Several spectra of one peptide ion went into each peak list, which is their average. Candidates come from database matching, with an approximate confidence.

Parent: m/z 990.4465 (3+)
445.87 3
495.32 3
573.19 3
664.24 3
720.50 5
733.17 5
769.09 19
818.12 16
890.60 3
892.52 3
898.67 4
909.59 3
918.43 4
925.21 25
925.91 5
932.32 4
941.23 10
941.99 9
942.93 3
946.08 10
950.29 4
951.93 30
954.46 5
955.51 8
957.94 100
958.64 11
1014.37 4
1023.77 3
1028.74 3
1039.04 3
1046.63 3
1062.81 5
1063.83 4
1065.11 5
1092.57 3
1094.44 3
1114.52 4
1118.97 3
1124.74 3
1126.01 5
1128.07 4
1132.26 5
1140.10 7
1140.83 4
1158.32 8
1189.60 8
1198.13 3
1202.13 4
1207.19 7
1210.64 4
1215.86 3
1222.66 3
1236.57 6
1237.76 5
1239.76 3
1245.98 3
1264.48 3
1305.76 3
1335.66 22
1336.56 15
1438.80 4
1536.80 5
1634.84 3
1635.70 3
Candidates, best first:
* HEDIPNIASC(cam)VVPLSDES(ph)LKES(ph)LEK, 0.60
* HEDIPNIASC(cam)VVPLS(ph)DES(ph)LKESLEK, 0.25
* HEDIPNIASC(cam)VVPLS(ph)DESLKES(ph)LEK, 0.15
Localization is not certain.
Peak identities, assuming the first: 957.94 is prec-H3PO4^3+, 1335.66 is b12, 769.09 is y13-H3PO4^2+ or y12^2+, 818.12 is y13^2+, 1336.56 is b12 13C, 1189.60 is y20^2+, 1236.57 is b11, 1237.76 is b11 13C, 720.50 is y12-H3PO4^2+, 1536.80 is y13-H3PO4, 1140.83 is y20-H3PO4^2+, 1222.66 is y9, 1634.84 is y13, 495.32 is b4, 890.60 is b8

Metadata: Taxon: Plasmodium falciparum. The fragments were produced by CID. Expect fragment mass errors of up to 0.5 m/z.